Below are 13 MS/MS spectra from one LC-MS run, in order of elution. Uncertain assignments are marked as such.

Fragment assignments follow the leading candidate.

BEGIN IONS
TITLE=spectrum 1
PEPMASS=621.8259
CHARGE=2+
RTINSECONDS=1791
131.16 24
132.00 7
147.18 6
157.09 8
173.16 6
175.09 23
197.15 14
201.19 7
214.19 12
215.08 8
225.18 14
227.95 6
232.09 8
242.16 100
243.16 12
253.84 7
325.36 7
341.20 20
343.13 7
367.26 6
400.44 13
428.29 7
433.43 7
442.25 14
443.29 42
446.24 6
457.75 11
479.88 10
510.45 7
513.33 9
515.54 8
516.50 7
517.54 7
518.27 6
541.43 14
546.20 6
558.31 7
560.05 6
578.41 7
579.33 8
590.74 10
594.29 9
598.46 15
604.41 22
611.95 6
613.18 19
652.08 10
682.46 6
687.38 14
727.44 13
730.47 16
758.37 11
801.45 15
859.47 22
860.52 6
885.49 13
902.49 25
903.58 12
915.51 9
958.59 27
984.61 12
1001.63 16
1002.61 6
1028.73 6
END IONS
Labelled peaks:
- y1-H2O, 157.09
- y1, 175.09
- a2, 214.19
- b2-NH3, 225.18
- b2, 242.16
- b3, 341.20
- b4, 442.25
- y3, 443.29
- b5, 513.33
- y4, 558.31
- p-H2O++, 613.18
- y6, 730.47
- y7, 801.45
- y8, 902.49
- y8 M+1, 903.58
- y9, 1001.63
- y9 M+1, 1002.61
Top candidate: LQVTAGDDPK(carb)R 0.90
Modifications: carbamylation on K10
Monoisotopic mass: 1241.6364 Da
Bond coverage: 7 of 10
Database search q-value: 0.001

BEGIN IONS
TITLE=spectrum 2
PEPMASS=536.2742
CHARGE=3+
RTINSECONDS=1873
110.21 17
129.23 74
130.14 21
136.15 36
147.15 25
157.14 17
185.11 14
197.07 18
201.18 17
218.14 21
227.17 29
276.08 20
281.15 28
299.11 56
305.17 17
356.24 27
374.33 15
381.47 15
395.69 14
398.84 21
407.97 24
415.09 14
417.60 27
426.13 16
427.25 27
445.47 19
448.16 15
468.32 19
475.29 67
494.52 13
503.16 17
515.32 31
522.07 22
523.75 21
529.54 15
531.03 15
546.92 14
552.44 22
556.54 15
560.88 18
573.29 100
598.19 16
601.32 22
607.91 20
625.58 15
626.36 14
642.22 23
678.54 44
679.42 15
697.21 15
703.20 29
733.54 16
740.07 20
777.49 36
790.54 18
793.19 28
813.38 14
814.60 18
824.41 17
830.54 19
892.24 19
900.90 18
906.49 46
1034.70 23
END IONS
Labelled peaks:
- y1-H2O, 129.23
- imm Y, 136.15
- y1, 147.15
- y2, 218.14
- b2-H2O, 281.15
- b2, 299.11
- b4, 515.32
- y9++, 546.92
- y5, 573.29
- b5, 678.54
- b5 M+1, 679.42
- b6, 777.49
- y7, 830.54
- b7, 906.49
- b8, 1034.70
Top candidate: (carb)-VRTDYVEKPEEAK 0.60

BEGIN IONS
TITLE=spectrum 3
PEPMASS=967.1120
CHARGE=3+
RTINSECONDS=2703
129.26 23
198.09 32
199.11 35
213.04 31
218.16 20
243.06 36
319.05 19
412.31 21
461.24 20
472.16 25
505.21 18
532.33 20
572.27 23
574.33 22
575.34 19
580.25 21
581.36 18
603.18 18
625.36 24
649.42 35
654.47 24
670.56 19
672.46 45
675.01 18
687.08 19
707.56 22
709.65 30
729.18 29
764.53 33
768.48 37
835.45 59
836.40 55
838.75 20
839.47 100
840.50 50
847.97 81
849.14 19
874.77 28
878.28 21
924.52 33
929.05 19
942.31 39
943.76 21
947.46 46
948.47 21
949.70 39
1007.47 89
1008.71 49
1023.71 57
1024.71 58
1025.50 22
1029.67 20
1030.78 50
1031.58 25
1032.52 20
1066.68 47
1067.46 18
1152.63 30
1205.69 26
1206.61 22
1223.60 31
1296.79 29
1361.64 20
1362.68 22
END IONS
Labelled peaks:
- y1-H2O, 129.26
- y2, 218.16
- b2, 243.06
- y3 or b7-H2O++, 319.05
- y5, 461.24
- y7, 649.42
- b7, 654.47
- b16++, 709.65
- y8, 764.53
- b9, 768.48
- y9, 835.45
- b10, 839.47
- b10 M+1, 840.50
- y17++, 847.97
- b19++, 874.77
- b12, 1007.47
- y11, 1023.71
- y21++, 1030.78
- y22++, 1066.68
- y12, 1152.63
- b14, 1205.69
- b14 M+1, 1206.61
- y13, 1223.60
Top candidate: (cam)-GKPDGAAGGAPAPTPDMQAEGMADTSAATAK 0.50

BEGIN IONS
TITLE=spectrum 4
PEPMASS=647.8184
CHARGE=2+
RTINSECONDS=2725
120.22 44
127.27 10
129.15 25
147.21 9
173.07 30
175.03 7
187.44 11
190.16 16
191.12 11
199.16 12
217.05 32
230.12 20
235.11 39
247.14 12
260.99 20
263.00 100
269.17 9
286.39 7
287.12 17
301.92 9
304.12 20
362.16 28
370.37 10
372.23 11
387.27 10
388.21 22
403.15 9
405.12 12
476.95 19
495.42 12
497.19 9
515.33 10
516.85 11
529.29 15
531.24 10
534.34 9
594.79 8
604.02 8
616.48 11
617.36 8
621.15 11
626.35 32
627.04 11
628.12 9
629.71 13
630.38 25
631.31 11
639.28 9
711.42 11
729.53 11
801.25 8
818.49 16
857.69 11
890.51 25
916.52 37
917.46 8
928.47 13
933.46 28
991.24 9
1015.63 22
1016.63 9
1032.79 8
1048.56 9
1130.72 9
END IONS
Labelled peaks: -
Top candidate: unknown

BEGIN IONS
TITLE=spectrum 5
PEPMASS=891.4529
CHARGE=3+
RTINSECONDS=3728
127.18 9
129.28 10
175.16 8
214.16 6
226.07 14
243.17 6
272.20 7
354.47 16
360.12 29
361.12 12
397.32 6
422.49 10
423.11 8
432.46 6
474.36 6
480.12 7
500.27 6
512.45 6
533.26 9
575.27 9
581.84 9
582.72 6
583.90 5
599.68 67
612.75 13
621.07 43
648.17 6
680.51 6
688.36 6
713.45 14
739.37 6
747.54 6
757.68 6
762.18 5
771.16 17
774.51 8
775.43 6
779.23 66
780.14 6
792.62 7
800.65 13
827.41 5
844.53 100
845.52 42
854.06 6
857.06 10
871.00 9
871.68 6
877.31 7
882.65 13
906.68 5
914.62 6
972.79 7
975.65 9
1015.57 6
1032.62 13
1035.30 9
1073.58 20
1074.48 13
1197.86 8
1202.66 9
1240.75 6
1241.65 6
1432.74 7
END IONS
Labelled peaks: -
Top candidate: no confident match

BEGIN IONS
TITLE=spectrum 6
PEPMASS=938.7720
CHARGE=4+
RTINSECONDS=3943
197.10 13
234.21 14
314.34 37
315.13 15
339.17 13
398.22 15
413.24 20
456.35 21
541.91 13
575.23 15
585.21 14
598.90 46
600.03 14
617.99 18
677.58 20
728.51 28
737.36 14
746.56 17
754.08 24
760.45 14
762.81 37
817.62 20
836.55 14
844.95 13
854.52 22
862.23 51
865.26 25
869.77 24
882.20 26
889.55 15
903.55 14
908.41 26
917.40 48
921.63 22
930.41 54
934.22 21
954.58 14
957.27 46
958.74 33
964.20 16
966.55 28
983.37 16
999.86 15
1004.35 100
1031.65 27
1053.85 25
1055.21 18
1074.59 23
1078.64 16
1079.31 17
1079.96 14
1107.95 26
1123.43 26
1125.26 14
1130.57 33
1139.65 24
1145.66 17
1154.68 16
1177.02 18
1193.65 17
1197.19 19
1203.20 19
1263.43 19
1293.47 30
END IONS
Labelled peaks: -
Top candidate: unidentified

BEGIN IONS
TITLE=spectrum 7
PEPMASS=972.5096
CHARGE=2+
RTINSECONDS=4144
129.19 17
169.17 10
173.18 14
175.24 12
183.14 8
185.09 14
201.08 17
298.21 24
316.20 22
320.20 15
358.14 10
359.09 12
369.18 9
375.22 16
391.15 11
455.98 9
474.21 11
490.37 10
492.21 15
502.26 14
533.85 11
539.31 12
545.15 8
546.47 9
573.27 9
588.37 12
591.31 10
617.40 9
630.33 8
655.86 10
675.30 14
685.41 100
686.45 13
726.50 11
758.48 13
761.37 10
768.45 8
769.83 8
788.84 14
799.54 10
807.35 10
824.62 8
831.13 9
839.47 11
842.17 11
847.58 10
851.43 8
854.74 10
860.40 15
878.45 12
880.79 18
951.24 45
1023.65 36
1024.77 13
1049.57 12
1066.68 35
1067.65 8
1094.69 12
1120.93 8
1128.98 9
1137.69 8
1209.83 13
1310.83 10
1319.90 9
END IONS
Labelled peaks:
- y1-H2O, 129.19
- a2, 173.18
- b2-H2O, 183.14
- b2, 201.08
- b3-H2O, 298.21
- b3, 316.20
- a5, 492.21
- b5-H2O, 502.26
- y9++, 533.85
- b6-H2O, 573.27
- y5, 588.37
- b6, 591.31
- y6, 685.41
- y6 M+1, 686.45
- b8, 807.35
- y7-NH3, 839.47
- b9-H2O, 860.40
- b9, 878.45
- y9, 1066.68
- y9 M+1, 1067.65
- y10, 1137.69
Top candidate: TVDFGATDAPLK(carb)PAQLEK 0.40

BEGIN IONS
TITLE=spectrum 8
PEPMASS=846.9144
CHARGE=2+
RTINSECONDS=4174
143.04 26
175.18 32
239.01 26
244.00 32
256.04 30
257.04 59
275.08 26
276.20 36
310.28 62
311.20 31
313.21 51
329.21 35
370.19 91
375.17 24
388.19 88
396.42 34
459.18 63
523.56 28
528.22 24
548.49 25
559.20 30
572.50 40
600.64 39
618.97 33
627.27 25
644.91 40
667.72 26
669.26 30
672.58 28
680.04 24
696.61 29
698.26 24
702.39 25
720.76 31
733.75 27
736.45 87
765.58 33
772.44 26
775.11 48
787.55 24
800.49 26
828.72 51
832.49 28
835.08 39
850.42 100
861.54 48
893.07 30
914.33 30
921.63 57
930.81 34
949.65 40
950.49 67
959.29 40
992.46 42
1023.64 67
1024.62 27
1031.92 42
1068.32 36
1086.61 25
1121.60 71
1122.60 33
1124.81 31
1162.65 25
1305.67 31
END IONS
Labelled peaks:
- y1, 175.18
- b3-H2O, 257.04
- b3, 275.08
- y2, 276.20
- b4-H2O, 370.19
- b4, 388.19
- b5, 459.18
- b6, 572.50
- y6, 736.45
- b8, 772.44
- y7-H2O, 832.49
- y7, 850.42
- y8, 921.63
- y9, 992.46
- y10, 1121.60
- y10 M+1, 1122.60
- y12, 1305.67
Top candidate: (carb)-GSSIALEAANPAYETR 0.90
Modifications: carbamylation on the N-terminus
Monoisotopic mass: 1691.8115 Da
Bond coverage: 10 of 15
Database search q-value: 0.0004

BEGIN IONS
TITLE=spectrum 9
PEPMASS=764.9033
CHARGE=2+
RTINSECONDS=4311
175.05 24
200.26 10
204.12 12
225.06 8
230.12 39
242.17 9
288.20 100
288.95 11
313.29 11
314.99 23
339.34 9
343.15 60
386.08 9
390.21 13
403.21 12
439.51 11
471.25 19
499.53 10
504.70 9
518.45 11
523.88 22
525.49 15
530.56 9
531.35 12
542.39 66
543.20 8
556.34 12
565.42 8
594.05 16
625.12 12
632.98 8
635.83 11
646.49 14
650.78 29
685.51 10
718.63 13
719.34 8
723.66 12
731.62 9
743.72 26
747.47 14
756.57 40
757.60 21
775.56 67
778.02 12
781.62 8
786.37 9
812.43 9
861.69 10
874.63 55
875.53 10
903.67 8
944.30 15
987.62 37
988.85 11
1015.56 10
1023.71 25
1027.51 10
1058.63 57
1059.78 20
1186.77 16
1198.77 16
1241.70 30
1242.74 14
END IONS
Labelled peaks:
- y1, 175.05
- b2, 230.12
- y2, 288.20
- b3, 343.15
- y3, 403.21
- b4, 471.25
- y4, 518.45
- b5, 542.39
- b5 M+1, 543.20
- y10++, 594.05
- y5, 646.49
- y6, 775.56
- y7, 874.63
- y7 M+1, 875.53
- y8, 987.62
- y9, 1058.63
- y9 M+1, 1059.78
- y10, 1186.77
- b11, 1241.70
- b11 M+1, 1242.74
Top candidate: (carb)-GELQALVEKDDLR 0.85
Modifications: carbamylation on the N-terminus
Monoisotopic mass: 1527.7893 Da
Bond coverage: 11 of 12
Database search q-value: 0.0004

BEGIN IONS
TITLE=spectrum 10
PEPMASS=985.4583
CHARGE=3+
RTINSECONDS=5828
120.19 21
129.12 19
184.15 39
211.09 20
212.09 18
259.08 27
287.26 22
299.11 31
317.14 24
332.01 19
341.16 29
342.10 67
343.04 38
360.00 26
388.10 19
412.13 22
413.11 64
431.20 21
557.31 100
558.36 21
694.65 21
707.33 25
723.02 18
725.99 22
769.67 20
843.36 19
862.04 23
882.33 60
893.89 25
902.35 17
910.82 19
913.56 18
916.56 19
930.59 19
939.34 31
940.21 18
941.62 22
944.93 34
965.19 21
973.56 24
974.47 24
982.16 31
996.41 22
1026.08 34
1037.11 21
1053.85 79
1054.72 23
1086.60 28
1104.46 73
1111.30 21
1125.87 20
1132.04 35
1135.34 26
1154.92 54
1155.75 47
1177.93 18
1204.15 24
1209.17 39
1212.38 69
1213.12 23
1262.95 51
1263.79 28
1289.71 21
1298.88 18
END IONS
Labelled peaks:
- imm F, 120.19
- y1-H2O, 129.12
- b3, 259.08
- b4-H2O, 342.10
- b4, 360.00
- b5-H2O, 413.11
- b5, 431.20
- y5, 557.31
- y5 M+1, 558.36
- y16++, 882.33
- y8, 902.35
- y17-H2O++, 930.59
- y17++, 939.34
- y9, 973.56
- y18++, 996.41
- y19++, 1053.85
- y10, 1086.60
- y20++, 1104.46
- y21++, 1154.92
- y22++, 1212.38
- y23++, 1262.95
Top candidate: (carb)-SAGTATDTTDLDSFFSAHLAETDPEIAK 0.90
Modifications: carbamylation on the N-terminus
Monoisotopic mass: 2953.3465 Da
Bond coverage: 14 of 27
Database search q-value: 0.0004

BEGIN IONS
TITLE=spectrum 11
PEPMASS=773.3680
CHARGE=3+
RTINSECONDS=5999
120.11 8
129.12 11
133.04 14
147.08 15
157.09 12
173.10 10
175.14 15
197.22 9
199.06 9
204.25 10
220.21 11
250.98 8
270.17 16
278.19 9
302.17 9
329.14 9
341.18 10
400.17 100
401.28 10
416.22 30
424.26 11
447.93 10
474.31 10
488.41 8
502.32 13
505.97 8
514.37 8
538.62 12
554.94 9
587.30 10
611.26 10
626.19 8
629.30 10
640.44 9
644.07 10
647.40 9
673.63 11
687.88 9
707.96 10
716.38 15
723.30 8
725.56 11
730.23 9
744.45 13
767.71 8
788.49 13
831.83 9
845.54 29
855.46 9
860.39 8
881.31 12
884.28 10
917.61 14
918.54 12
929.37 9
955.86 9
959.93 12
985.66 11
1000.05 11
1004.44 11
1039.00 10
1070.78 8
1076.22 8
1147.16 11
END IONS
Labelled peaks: -
Top candidate: no reliable match

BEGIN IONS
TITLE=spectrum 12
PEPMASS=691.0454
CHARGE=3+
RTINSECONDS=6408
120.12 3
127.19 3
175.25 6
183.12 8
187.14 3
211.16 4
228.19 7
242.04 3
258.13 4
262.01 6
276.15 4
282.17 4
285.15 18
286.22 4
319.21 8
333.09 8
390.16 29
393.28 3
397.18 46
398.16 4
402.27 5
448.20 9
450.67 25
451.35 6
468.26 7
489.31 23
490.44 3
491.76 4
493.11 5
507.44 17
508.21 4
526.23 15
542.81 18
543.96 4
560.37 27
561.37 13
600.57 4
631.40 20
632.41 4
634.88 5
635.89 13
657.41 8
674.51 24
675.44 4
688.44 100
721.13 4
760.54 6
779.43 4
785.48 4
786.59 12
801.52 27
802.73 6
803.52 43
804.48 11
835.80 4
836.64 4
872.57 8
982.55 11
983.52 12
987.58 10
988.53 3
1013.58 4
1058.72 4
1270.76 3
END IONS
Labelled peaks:
- imm F, 120.12
- y1, 175.25
- b2, 319.21
- y3, 333.09
- y4, 390.16
- b6++, 402.27
- b3, 448.20
- b7++, 450.67
- y5, 489.31
- y5 M+1, 490.44
- b8++, 507.44
- b9++, 542.81
- y6, 560.37
- b10++, 600.57
- y7, 631.40
- y7 M+1, 632.41
- y14++, 634.88
- b11++, 635.89
- b5-NH3, 657.41
- b5, 674.51
- b5 M+1, 675.44
- y8, 688.44
- b13++, 721.13
- b6-H2O, 785.48
- y9, 801.52
- b6, 803.52
- b6 M+1, 804.48
- y10, 872.57
- y11, 987.58
- y11 M+1, 988.53
- b8, 1013.58
- y12, 1058.72
- b11, 1270.76
Top candidate: (carb)-FKELIEPLADALGAAVGASR 0.80

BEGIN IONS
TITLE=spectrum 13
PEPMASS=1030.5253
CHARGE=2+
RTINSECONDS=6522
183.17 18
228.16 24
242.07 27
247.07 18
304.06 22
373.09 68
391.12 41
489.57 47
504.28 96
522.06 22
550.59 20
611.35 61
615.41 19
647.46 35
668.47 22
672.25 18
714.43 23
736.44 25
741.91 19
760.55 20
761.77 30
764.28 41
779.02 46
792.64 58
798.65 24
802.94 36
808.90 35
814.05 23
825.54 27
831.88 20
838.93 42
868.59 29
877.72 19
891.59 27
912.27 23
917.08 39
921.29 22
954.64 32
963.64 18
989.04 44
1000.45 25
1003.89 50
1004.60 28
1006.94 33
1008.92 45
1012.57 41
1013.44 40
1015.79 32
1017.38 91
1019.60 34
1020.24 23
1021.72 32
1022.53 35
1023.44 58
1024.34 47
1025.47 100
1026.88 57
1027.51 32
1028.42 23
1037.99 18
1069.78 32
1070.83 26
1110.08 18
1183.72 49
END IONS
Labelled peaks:
- b2, 304.06
- b3-H2O, 373.09
- b3, 391.12
- b4-H2O, 504.28
- b4, 522.06
- y7, 647.46
- a6, 736.44
- y8, 760.55
- b6, 764.28
- p-H2O++, 1021.72
- y11, 1069.78
- y11 M+1, 1070.83
- y12, 1183.72
Top candidate: (cam)-DMSMLEINPLVLTGDGGLK 0.75

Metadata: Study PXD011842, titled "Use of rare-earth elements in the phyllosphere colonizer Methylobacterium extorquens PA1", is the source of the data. The sample was sourced from Methylorubrum extorquens PA1. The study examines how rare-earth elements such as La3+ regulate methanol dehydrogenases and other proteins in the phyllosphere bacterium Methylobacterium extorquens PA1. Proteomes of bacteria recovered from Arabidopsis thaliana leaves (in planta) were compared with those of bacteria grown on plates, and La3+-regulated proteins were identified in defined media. Recorded for this sample: strain: PA1; material: bacterial cells. Enzyme used for proteolysis: trypsin. Acquisition: HCD on Orbitrap Fusion. The fragment scans are low resolution (about ±0.5 m/z).